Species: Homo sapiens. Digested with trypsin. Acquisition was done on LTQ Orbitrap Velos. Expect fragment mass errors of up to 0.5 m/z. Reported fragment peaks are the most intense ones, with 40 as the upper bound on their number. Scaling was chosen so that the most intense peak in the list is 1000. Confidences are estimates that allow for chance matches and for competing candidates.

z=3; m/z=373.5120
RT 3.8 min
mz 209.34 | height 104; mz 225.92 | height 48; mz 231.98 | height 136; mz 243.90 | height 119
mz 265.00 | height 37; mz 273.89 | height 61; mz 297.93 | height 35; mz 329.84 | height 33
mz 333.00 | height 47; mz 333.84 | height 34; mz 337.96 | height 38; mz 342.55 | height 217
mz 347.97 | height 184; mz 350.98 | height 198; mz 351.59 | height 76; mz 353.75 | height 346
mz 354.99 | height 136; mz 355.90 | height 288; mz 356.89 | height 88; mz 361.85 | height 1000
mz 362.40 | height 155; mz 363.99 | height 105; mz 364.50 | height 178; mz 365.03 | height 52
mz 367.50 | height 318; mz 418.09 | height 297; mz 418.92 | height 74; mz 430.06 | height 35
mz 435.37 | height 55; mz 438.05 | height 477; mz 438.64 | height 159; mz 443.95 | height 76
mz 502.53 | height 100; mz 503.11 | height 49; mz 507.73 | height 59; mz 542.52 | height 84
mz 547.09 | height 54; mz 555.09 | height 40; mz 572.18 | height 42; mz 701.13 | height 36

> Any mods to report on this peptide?
No, none.

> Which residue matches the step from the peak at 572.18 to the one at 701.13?
Gap of 128.95 observed, consistent with residue mass 129.04 for glutamate (E).

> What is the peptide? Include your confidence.
NEKAEEWGR
Confidence: fairly confident

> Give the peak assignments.
438.05 y(7)^2; 367.50 p-H2O^3; 418.09 y(3); 342.55 b(6)-NH3^2 or b(6)-H2O^2; 350.98 b(6)^2; 231.98 y(2); 243.90 b(2); 502.53 y(8)^2; 418.92 y(3) 13C; 547.09 y(4); 225.92 b(2)-H2O; 572.18 b(5); 701.13 b(6)

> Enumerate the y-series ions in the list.
y2, y3, y4, y7 and y8.

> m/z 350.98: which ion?
Identity of m/z 350.98: b(6)^2 - the first 6 residues (NEKAEE), charge 2+.

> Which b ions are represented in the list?
b2, b5 and b6.